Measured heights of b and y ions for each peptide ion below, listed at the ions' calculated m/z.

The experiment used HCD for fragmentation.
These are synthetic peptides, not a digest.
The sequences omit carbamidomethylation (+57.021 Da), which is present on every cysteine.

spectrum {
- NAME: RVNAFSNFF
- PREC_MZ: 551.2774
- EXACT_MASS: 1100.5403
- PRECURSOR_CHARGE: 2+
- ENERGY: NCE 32
m/z;intensity;annotation
789.400;1000;b7
588.325;329;b5
166.086;281;y1
441.257;256;b4
675.357;171;b6
936.469;171;b8
313.155;122;y2
468.738;98;b8^2
338.182;61;b6^2
370.220;49;b3
}

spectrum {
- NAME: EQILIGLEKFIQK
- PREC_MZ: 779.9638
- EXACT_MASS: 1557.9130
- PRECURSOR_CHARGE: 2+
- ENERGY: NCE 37
m/z;intensity;annotation
258.108;1000;b2
371.193;540;b3
962.567;470;y8
1075.651;230;y9
535.324;200;y4
1188.735;150;y10
663.419;140;y5
484.277;120;b4
792.461;110;y6
388.255;80;y3
275.171;70;y2
147.113;60;y1
905.545;60;y7
1171.672;50;b10
1301.819;50;y11
481.787;40;y8^2
538.329;40;y9^2
594.871;30;y10^2
651.413;20;y11^2
1284.756;20;b11
}

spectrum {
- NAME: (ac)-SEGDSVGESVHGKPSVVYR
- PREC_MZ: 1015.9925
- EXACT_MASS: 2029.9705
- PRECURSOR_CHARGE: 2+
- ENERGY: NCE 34
m/z;intensity;annotation
720.404;1000;y6
905.520;640;y8
1042.579;420;y9
518.173;260;b5
1414.744;220;y13
175.119;200;y1
707.875;200;y13^2
431.141;190;b4
521.793;190;y9^2
800.926;190;y15^2
848.499;160;y7
1228.680;140;y11
437.251;130;y3
338.182;120;y2
316.114;110;b3
614.844;100;y11^2
1311.581;100;b13
617.241;90;b6
674.263;90;b7
1141.648;90;y10
1126.465;80;b11
757.410;70;y14^2
130.050;50;b1
259.092;50;b2
623.351;50;y5
886.950;50;y17^2
536.319;40;y4
679.365;40;y12^2
1183.486;40;b12
1357.722;40;y12
571.327;30;y10^2
1513.812;30;y14
803.305;20;b8
858.439;20;y16^2
890.337;20;b9
951.471;20;y18^2
1600.844;20;y15
}

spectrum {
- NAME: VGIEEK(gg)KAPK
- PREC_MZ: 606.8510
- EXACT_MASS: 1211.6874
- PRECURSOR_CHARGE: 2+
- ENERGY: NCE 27
m/z;intensity;annotation
557.317;1000;y9^2
244.166;830;y2
969.536;760;b8
528.806;550;y8^2
943.521;510;y7
814.478;380;y6
315.203;360;y3
472.264;310;y7^2
685.436;250;y5
898.499;250;b7
770.404;160;b6
399.224;110;b4
443.298;110;y4
270.181;100;b3
533.798;100;b9^2
1113.626;100;y9
528.266;70;b5
157.097;60;b2
}

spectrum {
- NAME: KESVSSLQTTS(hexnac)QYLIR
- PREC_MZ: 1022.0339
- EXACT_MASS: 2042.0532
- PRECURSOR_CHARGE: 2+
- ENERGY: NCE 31
m/z;intensity;annotation
444.245;1000;b4
175.119;990;y1
731.393;970;b7
1312.674;837;y9
859.452;786;b8
258.145;684;b2
1599.822;653;y12
531.277;581;b5
564.350;500;y4
345.177;480;b3
960.500;469;b9
982.520;459;y6
1512.790;449;y11
713.383;408;y10^2
401.287;245;y3
618.309;245;b6
1061.547;224;b10
692.409;194;y5
1184.616;184;y8
288.203;163;y2
1425.758;133;y10
}